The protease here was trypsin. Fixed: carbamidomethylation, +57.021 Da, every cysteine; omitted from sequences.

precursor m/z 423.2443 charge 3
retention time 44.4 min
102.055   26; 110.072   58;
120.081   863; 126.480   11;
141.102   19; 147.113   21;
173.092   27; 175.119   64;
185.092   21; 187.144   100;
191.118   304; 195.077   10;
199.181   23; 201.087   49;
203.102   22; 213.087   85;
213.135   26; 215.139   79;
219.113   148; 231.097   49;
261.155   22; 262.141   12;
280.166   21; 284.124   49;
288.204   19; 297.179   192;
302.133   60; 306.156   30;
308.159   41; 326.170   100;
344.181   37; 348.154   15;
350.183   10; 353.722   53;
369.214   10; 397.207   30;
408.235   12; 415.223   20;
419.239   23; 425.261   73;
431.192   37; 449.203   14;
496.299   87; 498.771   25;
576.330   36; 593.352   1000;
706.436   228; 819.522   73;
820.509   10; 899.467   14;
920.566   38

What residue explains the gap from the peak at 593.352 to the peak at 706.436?
The gap amounts to 113.084; the matching residue is leucine or isoleucine (L/I) at residue mass 113.084.

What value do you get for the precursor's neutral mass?
Mass (neutral) 1266.711 Da, computed as (m/z − 1.00728) × 3.

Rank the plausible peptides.
FAETILPAHIR
Estimated probability: 0.99

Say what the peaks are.
175.119 y1+, 288.204 y2+, 425.261 y3+, 213.135 y3++, 496.299 y4+, 593.352 y5+, 297.179 y5++, 706.436 y6+, 353.722 y6++, 819.522 y7+, 920.566 y8+, 219.113 b2+, 348.154 b3+, 449.203 b4+, 408.235 y3-NH3+, 576.330 y5-NH3+, 431.192 b4-H2O+, 191.118 a2+, 173.092 AE-CO internal, 187.144 TI-CO internal, 201.087 AE internal, 203.102 ET-CO internal, 213.087 ET-H2O internal, 215.139 TI internal, 231.097 ET internal, 284.124 AET-H2O internal, 302.133 AET internal, 306.156 PAH internal, 326.170 ETI-H2O internal, 344.181 ETI internal, 419.239 LPAH internal, 102.055 Imm-E, 110.072 Imm-H, 120.081 Imm-F

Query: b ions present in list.
b2, b3 and b4.

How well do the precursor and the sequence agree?
The calculated m/z is 423.2434, so the error is +2.1 ppm.

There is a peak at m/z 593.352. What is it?
For m/z 593.352, the assignment is y5+: the last 5 residues (PAHIR), charge 1+.

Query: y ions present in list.
y1, y2, y3, y4, y5, y6, y7 and y8.